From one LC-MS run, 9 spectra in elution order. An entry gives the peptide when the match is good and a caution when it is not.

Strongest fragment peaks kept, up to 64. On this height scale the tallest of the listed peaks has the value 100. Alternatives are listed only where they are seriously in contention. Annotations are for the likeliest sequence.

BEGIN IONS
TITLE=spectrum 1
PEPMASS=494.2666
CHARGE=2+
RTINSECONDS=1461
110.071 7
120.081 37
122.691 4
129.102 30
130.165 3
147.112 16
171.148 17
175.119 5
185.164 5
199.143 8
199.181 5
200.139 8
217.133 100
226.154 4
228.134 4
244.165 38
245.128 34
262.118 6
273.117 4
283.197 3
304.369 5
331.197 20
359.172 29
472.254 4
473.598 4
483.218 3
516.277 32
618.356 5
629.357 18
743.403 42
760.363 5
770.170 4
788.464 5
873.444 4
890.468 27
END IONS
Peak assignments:
y1: 147.112
y2: 244.165
y3: 331.197
y5: 516.277
y6: 629.357
y7: 743.403
y8: 890.468
b2: 245.128
b3: 359.172
b4: 472.254
y1-H2O: 129.102
y2-H2O: 226.154
y8-NH3: 873.444
a2: 217.133
int NI-CO: 200.139
int NI: 228.134
int FN: 262.118
int GQS: 273.117
immonium F: 120.081
Top candidate: PFNIGQSPK (99%)
Bonds covered: 7 of 8

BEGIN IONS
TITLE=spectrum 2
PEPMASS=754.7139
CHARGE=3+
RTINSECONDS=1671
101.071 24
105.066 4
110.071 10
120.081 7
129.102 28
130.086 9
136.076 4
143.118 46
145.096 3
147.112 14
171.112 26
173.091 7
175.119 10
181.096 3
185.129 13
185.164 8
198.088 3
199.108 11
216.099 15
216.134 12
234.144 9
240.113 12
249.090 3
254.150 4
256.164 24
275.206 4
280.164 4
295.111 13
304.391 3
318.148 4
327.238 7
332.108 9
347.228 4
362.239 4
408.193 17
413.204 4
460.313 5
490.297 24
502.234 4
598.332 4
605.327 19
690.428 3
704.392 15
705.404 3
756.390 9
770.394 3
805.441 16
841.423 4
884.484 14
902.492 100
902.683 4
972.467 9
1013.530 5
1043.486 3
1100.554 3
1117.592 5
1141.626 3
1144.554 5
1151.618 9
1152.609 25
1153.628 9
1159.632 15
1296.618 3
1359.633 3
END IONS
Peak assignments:
y1: 147.112
y2: 275.206
y3: 362.239
y5: 490.297
y6: 605.327
y7: 704.392
y8: 805.441
y9: 902.492
y11: 1117.592
b2: 171.112
b3: 318.148
b7: 770.394
b8: 841.423
b9: 972.467
b11: 1144.554
b13: 1359.633
y1-H2O: 129.102
y1-NH3: 130.086
y9-H2O: 884.484
y10-NH3: 1013.530
y11-NH3: 1100.554
b3-CH4SO: 254.150
b5-H2O: 502.234
a2: 143.118
int TA-CO: 145.096
int TA: 173.091
int PT-H2O: 181.096
int SQ-H2O: 198.088
int PT: 199.108
int SQ: 216.099
int SK: 216.134
int M(+15.99)T: 249.090
int PTVD: 413.204
immonium Q: 101.071
immonium H: 110.071
Top candidate: GLM(+15.99)TTIHAMTASQPTVDGASKK picked at isotope +1 (99%)
Bonds covered: 14 of 21

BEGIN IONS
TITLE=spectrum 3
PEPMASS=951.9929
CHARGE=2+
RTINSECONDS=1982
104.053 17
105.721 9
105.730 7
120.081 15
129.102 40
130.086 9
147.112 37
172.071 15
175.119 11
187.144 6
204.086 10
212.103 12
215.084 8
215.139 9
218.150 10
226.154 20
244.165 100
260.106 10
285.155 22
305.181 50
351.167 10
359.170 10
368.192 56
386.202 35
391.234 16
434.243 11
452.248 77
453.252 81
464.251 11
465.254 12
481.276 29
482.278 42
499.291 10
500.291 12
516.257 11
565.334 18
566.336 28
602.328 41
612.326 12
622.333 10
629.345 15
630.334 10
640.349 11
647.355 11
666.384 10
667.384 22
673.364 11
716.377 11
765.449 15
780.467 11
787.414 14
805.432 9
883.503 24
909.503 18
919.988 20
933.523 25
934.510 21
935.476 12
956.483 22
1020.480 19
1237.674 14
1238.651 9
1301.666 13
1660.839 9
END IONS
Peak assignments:
y1: 147.112
y2: 244.165
y3: 391.234
y5: 602.328
y6: 673.364
y8: 883.503
b3: 260.106
b10: 1020.480
b13: 1301.666
y1-H2O: 129.102
y1-NH3: 130.086
y2-H2O: 226.154
b10-CH4SO: 956.483
precursor-CH4SO++: 919.988
int PNF: 359.170
int M(+15.99)IK(+14.02)P: 500.291
immonium M: 104.053
immonium F: 120.081
Top candidate: GAMTE(+14.02)GGM(+15.99)IK(+14.02)PIAPNFPK (35%)

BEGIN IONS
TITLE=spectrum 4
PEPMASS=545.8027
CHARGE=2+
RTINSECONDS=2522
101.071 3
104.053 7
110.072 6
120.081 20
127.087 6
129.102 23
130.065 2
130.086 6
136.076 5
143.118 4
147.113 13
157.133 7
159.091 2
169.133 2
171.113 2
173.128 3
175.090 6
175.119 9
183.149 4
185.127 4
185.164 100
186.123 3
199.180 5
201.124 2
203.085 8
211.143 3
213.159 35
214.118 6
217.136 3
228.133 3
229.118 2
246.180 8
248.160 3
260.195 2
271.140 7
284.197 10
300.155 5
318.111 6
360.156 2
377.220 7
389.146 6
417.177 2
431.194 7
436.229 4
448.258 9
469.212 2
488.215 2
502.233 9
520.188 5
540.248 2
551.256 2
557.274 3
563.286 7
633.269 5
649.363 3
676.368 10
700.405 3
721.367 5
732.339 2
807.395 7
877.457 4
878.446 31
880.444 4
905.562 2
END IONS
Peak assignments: none made
Top candidate: no confident match

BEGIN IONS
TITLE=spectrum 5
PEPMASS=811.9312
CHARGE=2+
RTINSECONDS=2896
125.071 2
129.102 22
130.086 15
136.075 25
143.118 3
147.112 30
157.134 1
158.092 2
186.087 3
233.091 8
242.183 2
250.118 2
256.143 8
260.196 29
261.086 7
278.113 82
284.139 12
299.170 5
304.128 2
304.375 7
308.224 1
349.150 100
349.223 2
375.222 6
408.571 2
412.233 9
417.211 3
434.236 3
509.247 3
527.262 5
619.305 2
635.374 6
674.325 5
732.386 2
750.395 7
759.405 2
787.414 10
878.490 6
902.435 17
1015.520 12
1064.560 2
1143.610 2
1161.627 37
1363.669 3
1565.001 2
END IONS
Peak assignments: none made
Top candidate: no reliable match

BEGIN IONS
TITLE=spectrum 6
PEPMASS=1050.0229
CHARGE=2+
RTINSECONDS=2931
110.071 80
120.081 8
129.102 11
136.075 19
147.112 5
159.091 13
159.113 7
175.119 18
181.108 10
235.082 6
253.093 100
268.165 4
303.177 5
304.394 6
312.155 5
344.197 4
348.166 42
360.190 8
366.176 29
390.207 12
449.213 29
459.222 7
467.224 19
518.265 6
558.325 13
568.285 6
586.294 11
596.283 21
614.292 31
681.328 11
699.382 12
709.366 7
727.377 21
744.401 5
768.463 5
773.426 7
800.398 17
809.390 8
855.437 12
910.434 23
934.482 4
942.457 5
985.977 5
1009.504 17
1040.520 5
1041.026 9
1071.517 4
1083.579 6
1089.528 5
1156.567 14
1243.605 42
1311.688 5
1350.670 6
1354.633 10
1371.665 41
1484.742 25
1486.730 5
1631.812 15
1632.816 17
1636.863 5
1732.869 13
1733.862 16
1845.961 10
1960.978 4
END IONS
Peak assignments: none made
Top candidate: not identified

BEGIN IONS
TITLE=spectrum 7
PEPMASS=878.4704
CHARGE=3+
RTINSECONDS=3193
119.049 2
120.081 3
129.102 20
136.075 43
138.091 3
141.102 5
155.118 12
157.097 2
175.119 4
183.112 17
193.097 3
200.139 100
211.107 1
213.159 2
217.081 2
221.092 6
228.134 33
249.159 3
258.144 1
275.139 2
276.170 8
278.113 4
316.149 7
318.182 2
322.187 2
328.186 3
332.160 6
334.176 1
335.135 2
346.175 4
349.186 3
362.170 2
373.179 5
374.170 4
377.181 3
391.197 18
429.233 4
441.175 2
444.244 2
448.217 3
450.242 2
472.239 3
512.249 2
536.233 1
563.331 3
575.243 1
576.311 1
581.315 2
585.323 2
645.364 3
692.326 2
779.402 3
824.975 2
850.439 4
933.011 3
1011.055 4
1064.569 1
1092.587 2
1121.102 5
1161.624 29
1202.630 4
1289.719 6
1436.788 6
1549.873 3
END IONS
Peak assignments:
y1: 175.119
y2: 322.187
y3: 450.242
y4: 563.331
y6: 779.402
y7: 850.439
y9: 1064.569
y10: 1161.624
y10++: 581.315
y11: 1289.719
y11++: 645.364
y12: 1436.788
y13: 1549.873
y14++: 824.975
y16++: 933.011
y18++: 1011.055
y19++: 1092.587
y20++: 1121.102
y21++: 1202.630
b2: 228.134
b3: 391.197
b4: 448.217
b2-NH3: 211.107
b3-NH3: 374.170
a2: 200.139
int GV-CO: 129.102
int GV: 157.097
int YG-CO: 193.097
int VL: 213.159
int TD: 217.081
int YG: 221.092
int GVT: 258.144
int FK: 276.170
int GYG: 278.113
int VTD: 316.149
int DVL: 328.186
int LYG: 334.176
int GYGV: 377.181
int TDVL: 429.233
int YGYG: 441.175
immonium F: 120.081
immonium Y: 136.075
Top candidate: NLYGYGVTDVLFKPTLASEIQFR picked at isotope +2 (99%)
Bonds covered: 17 of 22

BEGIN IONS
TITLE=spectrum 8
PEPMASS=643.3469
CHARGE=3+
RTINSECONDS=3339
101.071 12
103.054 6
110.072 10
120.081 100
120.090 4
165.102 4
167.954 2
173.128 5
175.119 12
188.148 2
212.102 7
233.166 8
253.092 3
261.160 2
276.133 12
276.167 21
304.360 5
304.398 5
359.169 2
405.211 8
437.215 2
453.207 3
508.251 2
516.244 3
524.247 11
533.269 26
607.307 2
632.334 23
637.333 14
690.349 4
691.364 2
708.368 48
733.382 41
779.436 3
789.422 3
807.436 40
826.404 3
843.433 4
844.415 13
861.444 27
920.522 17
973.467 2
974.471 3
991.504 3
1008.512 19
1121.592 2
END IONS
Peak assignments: none made
Top candidate: no confident match

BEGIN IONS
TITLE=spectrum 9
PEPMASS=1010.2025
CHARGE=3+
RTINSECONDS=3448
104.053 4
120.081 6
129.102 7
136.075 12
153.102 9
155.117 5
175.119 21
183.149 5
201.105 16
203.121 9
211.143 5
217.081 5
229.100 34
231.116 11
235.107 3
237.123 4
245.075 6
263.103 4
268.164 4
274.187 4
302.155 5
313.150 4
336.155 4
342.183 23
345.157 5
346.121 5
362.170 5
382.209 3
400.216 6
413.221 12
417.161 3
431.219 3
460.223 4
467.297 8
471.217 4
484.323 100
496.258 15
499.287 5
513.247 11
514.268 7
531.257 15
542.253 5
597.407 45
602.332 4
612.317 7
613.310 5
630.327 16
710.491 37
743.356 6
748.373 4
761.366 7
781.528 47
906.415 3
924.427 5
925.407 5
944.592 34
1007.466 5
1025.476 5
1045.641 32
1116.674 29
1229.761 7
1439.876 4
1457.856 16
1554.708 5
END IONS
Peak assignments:
y1: 175.119
b2: 231.116
b3: 302.155
b5: 460.223
b6: 531.257
b7: 630.327
b8: 761.366
b9: 924.427
b10: 1025.476
b15: 1554.708
b6-H2O: 513.247
b7-H2O: 612.317
b8-H2O: 743.356
b9-H2O: 906.415
b10-H2O: 1007.466
a2: 203.121
a7: 602.332
immonium M: 104.053
immonium Y: 136.075
Top candidate: VMAGTAVMYTLTDEAPMLATYALLPIIR picked at isotope +3 (90%)
Bonds covered: 10 of 27

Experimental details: Sample origin: Prorocentrum donghaiense. Conditions of this sample: material: cells (field phytoplankton); setting: coastal sea, dinoflagellate bloom area; extract: tryptic peptides, high-pH reversed-phase fraction. Proteins were subjected to digestion with trypsin. For these measurements the instrument was Q Exactive HF and fragmentation was done by HCD.